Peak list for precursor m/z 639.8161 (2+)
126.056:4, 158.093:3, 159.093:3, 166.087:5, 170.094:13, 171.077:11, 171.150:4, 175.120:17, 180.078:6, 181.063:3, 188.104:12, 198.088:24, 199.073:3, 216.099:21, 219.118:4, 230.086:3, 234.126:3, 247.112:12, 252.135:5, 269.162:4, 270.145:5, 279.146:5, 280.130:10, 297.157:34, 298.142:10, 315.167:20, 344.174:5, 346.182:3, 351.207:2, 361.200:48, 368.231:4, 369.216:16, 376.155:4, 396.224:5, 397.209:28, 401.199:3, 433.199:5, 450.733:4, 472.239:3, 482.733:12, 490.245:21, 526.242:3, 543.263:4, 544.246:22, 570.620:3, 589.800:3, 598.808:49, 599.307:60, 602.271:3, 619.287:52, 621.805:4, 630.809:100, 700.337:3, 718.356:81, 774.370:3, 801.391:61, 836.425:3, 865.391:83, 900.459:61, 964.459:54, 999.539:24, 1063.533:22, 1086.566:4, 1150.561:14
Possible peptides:
#1 QSVVM(+15.99)VEEWR (prob. 99%)
Elemental formula: C55H87N15O18S
Intensity explained: 76%
Organism: Homo sapiens
Precursor neutral mass: 1277.618 Da
Order not fixed by the main ion series: none
What each peak is: 158.09 -> y1-NH3 | 159.09 -> imm(W) | 175.12 -> y1 | 188.10 -> a2 | 198.09 -> b2-H2O | 199.07 -> b2-NH3 | 216.10 -> b2 | 219.12 -> VM(+15.99)-CO internal | 247.11 -> VM(+15.99) internal | 297.16 -> b3-H2O | 298.14 -> b3-NH3 | 315.17 -> b3 | 344.17 -> y2-NH3 | 346.18 -> VVM(+15.99) internal | 361.20 -> y2 | 376.16 -> M(+15.99)VE internal | 396.22 -> b4-H2O | 397.21 -> b4-NH3 | 401.20 -> y6-CH4SO²⁺ | 433.20 -> y6²⁺ | 450.73 -> y7-CH4SO²⁺ | 482.73 -> y7²⁺ | 490.25 -> y3 | 543.26 -> b5-H2O | 544.25 -> b5-NH3 | 619.29 -> y4 | 630.81 -> precursor-H2O²⁺ | 718.36 -> y5 | 801.39 -> y6-CH4SO | 865.39 -> y6 | 900.46 -> y7-CH4SO | 964.46 -> y7 | 1063.53 -> y8 | 1086.57 -> y9-CH4SO | 1150.56 -> y9

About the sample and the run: Sample origin: Homo sapiens. Protease: trypsin. The spectra were recorded with HCD fragmentation.